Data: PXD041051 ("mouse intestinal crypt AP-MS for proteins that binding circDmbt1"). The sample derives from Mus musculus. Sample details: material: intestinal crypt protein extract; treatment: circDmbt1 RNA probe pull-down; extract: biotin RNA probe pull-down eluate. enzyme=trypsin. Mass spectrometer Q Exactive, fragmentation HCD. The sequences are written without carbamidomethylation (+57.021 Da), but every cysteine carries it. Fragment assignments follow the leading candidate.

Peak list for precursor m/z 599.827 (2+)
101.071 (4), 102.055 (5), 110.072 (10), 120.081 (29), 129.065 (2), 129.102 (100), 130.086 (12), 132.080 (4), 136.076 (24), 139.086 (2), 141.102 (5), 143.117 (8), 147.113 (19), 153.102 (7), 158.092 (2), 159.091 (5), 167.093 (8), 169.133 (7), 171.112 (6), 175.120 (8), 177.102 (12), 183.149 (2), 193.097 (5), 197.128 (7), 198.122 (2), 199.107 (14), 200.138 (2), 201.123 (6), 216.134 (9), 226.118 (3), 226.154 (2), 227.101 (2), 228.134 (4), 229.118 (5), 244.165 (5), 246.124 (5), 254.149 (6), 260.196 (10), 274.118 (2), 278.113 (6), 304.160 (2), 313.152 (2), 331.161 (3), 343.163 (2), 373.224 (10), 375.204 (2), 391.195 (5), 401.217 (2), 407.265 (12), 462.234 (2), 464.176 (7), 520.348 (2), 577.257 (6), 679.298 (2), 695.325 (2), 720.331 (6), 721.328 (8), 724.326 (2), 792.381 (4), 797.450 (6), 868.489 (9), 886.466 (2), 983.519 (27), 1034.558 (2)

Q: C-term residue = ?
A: Lysine [K].

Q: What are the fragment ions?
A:
147.11,y_1
260.20,y_2
407.27,y_3
520.35,y_4
797.45,y_6
868.49,y_7
983.52,y_8
216.13,b_2
331.16,b_3
679.30,b_6
792.38,b_7
129.10,y_1-H2O
130.09,y_1-NH3
198.12,b_2-H2O
199.11,b_2-NH3
313.15,b_3-H2O
375.20,internal-NIF
391.20,internal-YNI
462.23,internal-AYNI
464.18,internal-DAYN
120.08,immonium F
136.08,immonium Y

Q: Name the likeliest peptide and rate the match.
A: SKDAYNIFLK
Probability correct: 0.99
Runners-up: none in contention

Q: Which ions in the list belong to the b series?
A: b2, b3, b6 and b7.

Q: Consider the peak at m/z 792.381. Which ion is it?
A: m/z 792.381 is identified as b_7, representing the first 7 residues (SKDAYNI), charge 1+.

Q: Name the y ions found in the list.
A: y1, y2, y3, y4, y6, y7 and y8.